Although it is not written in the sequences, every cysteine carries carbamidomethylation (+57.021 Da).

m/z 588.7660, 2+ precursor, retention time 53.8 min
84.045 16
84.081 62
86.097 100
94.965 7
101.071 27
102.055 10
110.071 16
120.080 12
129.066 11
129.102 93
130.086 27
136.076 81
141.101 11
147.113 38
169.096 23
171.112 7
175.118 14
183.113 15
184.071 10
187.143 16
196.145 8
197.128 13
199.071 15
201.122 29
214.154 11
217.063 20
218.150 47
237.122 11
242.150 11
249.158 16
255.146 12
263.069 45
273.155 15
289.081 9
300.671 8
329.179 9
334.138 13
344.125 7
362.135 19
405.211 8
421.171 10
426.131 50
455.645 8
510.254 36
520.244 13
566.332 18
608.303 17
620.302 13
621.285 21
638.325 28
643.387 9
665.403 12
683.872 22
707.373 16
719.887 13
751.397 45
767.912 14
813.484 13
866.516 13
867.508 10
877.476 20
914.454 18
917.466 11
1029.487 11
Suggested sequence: M(+15.99)DYIQYEAK
P(correct): 0.99
Formula: C52H77N11O18S
Share of listed intensity explained: 63%
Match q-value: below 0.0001
Protein: Enoyl-CoA hydratase (BATR1942_02560, A0ABM5LUZ2)
Species: Bacillus atrophaeus
Neutral mass: 1175.517 Da
Order not shown by the fragments: I4-Q5, Y6-E7
Assigned peaks: 147.113 [y1 +K], 218.150 [y2 +A], 510.254 [y4 +YE], 751.397 [y6 +IQ], 914.454 [y7 +Y], 1029.487 [y8 +D], 263.069 [b2 +M(+15.99)D], 426.131 [b3 +Y], 129.102 [y1-H2O], 130.086 [y1-NH3], 201.122 [y2-NH3], 329.179 [y3-H2O], 620.302 [y5-H2O], 621.285 [y5-NH3], 199.071 [b2-CH4SO], 362.135 [b3-CH4SO], 214.154 [internal IQ-CO], 242.150 [internal IQ], 405.211 [internal YIQ], 421.171 [internal QYE], 84.045 [immonium E-H2O], 84.081 [immonium K-NH3], 86.097 [immonium L/I], 101.071 [immonium Q], 102.055 [immonium E], 136.076 [immonium Y]

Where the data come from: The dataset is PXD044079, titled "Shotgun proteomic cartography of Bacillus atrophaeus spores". The sample originates from Bacillus atrophaeus ATCC 9372. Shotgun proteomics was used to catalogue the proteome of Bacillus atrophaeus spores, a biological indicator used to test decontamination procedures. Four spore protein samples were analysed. Sample conditions: strain: ATCC 9372; material: spores; extract: SDS-PAGE single band, trypsin digest. Protein digestion was performed with trypsin. Measured on Q Exactive HF.